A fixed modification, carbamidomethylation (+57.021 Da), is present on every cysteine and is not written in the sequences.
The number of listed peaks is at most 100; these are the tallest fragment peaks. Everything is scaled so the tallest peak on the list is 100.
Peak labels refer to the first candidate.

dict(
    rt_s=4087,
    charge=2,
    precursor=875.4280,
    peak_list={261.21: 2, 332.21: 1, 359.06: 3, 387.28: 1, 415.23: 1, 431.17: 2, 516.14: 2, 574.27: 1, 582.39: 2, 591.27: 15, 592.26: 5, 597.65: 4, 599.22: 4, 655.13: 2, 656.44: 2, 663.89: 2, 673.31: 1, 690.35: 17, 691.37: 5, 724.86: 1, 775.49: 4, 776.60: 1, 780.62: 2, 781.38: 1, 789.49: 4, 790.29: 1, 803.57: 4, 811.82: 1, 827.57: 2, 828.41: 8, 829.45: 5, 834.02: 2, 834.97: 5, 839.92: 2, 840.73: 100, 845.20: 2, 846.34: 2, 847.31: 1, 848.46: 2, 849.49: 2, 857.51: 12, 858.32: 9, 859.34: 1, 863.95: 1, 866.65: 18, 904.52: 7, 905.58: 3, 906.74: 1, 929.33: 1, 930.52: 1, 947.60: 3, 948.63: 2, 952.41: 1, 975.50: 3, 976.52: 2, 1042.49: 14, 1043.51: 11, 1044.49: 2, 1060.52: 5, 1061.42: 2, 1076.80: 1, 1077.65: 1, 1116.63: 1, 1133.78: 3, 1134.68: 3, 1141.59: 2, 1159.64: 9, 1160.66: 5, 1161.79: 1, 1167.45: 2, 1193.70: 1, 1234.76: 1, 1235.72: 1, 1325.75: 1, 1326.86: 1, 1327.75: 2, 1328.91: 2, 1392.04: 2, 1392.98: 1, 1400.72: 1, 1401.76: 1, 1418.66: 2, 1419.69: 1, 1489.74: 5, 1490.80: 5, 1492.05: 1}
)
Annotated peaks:
431.17 y4+
591.27 y5+ +C
690.35 y6+ +V
803.57 y7+ +I
904.52 y8+ +T
975.50 y9+ +A
789.49 y15++
516.14 b4+
775.49 b7+ +TGT
947.60 b9+ +AT
1060.52 b10+ +I
1159.64 b11+ +V
1418.66 b13+ +CV
1489.74 b14+ +A
599.22 b5-H2O+
656.44 b6-H2O+
828.41 b8-H2O+
1042.49 b10-H2O+
866.65 precursor-H2O++
592.26 y5+ M+1
691.37 y6+ M+1
776.60 b7+ M+1
829.45 b8-H2O+ M+1
905.58 y8+ M+1
948.63 b9+ M+1
1043.51 b10-H2O+ M+1
1061.42 b10+ M+1
1160.66 b11+ M+1
1419.69 b13+ M+1
1490.80 b14+ M+1
Suggested sequence: (+43.01)-EELTTGTATIVCVANK
Estimated probability: 0.90
Mods: carbamylation on the N-terminus
Calculated monoisotopic mass: 1748.8615 Da
Share of listed intensity explained: 45%
Backbone bonds with an ion: 10 of 15
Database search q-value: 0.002
Precursor neutral mass: 1748.841 Da

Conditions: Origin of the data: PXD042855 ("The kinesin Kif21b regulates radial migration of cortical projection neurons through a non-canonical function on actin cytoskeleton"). Organism(s): Mus musculus. Kif21b or control IgG immunoprecipitation from E18 cortex lysate, TCA precipitation, reduction/alkylation, Lys-C/trypsin digestion, C18 desalting; nano-LC C18 90 min gradient, positive DDA top20 CID, injected in triplicate. Conditions of this sample: material: brain cortex; time: embryonic day 18. Enzyme used for proteolysis: trypsin. Acquisition details: instrument Orbitrap Exploris 480, fragmentation CID. Low-resolution MS/MS; allow 0.5 m/z on fragment masses.